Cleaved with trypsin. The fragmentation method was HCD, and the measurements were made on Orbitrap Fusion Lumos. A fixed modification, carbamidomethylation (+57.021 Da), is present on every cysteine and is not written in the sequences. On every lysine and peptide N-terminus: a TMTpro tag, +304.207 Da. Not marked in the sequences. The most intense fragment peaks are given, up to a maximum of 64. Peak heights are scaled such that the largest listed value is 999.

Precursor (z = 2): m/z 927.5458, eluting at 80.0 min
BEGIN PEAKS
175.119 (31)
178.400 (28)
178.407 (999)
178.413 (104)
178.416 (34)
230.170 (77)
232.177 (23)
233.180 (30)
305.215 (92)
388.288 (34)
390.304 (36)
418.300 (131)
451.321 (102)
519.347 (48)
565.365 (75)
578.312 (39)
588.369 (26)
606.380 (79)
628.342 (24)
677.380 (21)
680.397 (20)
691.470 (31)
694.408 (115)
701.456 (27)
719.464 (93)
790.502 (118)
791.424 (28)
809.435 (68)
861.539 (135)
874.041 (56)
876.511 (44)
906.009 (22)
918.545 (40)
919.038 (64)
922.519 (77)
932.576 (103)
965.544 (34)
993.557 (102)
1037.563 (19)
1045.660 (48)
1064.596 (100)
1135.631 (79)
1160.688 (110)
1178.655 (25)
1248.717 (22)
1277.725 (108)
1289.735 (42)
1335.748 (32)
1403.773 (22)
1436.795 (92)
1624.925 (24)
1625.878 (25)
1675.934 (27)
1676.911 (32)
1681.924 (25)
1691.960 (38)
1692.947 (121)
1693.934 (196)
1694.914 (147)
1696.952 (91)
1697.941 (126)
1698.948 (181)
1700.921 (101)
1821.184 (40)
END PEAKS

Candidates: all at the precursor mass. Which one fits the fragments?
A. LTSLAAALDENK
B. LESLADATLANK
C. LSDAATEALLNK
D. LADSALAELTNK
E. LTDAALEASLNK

A fits best.

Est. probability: 0.99
Peaks accounted for: 451.321 (y1), 565.365 (y2), 694.408 (y3), 809.435 (y4), 922.519 (y5), 993.557 (y6), 1064.596 (y7), 1135.631 (y8), 1248.717 (y9), 1335.748 (y10), 1436.795 (y11), 418.300 (b1), 519.347 (b2), 606.380 (b3), 719.464 (b4), 790.502 (b5), 861.539 (b6), 932.576 (b7), 1045.660 (b8), 1160.688 (b9), 1289.735 (b10), 1403.773 (b11), 677.380 (y3-NH3), 791.424 (y4-H2O), 588.369 (b3-H2O), 701.456 (b4-H2O), 390.304 (a1), 691.470 (a4), 918.545 (precursor-H2O++), 919.038 (precursor-NH3++), 305.215 (tag ion)